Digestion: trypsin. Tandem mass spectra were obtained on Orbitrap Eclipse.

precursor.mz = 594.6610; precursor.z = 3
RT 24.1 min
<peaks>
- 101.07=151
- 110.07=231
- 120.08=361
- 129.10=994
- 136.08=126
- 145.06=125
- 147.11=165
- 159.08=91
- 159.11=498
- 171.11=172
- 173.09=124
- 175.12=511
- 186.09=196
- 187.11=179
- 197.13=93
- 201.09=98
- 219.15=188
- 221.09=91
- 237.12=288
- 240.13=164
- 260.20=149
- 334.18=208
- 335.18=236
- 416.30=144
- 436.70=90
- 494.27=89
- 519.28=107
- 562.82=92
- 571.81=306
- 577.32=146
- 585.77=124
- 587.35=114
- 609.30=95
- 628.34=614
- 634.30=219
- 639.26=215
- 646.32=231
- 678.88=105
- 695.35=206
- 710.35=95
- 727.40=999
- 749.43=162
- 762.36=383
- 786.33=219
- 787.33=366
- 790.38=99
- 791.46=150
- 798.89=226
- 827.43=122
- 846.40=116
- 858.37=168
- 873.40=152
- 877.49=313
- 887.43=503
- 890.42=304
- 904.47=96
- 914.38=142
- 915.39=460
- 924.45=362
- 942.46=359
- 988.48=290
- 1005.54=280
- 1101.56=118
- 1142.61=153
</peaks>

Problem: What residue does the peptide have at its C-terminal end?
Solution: R, that is, arginine.

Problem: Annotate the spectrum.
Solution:
y1 +R: 175.12
y3 +LK: 416.30
y6 +FAD: 749.43
y7 +Q: 877.49
y8 +Q: 1005.54
y9 +H: 1142.61
y9++: 571.81
y10++ +I: 628.34
y11++ +T: 678.88
y12++ +P: 727.40
y13++ +K: 791.46
b2 +AE: 201.09
y8-H2O++: 494.27
a2: 173.09
Q immonium: 101.07
H immonium: 110.07
F immonium: 120.08

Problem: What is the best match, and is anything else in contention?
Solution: AEKPTIHQQFADLKR
Probability: 99%
Runners-up: none

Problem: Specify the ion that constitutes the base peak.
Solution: Identity of m/z 727.40: y12++ - the last 12 residues (PTIHQQFADLKR), charge 2+.

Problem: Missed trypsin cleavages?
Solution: Yes: after K14 (1 in all).

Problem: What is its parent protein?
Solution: U5 snRNP-associated subunit, putative (TGME49_205220, S8F2L2), residues 187 to 201.

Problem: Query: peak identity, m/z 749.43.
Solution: m/z 749.43: y6, the last 6 residues (FADLKR), charge 1+.